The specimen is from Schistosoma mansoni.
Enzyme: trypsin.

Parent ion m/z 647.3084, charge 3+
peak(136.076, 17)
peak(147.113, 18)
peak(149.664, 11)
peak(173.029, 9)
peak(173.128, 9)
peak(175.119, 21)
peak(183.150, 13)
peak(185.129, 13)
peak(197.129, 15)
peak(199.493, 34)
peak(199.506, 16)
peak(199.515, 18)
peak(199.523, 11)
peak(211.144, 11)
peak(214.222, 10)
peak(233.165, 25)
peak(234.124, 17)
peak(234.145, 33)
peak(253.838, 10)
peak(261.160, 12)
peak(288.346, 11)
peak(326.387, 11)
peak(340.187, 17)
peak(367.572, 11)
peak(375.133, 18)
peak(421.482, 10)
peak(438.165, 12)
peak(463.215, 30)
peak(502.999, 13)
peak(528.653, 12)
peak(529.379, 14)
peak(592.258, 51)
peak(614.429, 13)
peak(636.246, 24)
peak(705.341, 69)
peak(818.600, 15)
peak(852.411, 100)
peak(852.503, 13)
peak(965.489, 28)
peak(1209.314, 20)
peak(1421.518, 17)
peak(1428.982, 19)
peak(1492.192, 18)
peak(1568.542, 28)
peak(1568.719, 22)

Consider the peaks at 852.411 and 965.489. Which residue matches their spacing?
That is a gap of 113.078, so it matches leucine or isoleucine (L/I) (residue mass 113.084).

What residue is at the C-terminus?
K = lysine.

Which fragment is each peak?
147.11 y1 +K; 234.15 y2 +S; 463.22 y4 +ND; 592.26 y5 +E; 705.34 y6 +I; 852.41 y7 +F; 965.49 y8 +I; 636.25 b5; 234.12 a2; 183.15 internal-PL-CO; 211.14 internal-PL; 233.17 internal-IF-CO; 261.16 internal-IF; 340.19 internal-PLE; 375.13 internal-MQD

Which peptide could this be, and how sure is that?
{"NFMQDPLEIFIENDSK": 0.99}

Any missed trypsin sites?
Zero.